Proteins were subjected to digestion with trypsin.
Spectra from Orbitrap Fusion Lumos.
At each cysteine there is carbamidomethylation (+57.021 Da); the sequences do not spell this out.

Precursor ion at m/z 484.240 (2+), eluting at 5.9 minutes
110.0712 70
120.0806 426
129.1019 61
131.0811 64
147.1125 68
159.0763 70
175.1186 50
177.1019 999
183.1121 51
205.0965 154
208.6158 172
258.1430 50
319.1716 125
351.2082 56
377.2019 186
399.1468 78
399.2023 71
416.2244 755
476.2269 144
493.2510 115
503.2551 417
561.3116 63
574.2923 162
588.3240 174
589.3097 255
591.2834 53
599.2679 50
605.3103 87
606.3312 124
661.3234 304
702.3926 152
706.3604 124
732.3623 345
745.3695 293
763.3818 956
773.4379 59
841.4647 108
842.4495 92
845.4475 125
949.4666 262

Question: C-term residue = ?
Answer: K, that is, lysine.

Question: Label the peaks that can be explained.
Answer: y1 at 147.1125 | y3 at 377.2019 | y5 at 605.3103 | y6 at 706.3604 | y7 at 763.3818 | b2 at 205.0965 | y1-H2O at 129.1019 | y2-H2O at 258.1430 | y7-H2O at 745.3695 | a2 at 177.1019 | internal GT-CO at 131.0811 | internal GT at 159.0763 | imm. F at 120.0806

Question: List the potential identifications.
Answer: GFGTEVTEK [secure]

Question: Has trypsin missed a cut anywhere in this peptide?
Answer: No.

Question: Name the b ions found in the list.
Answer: b2.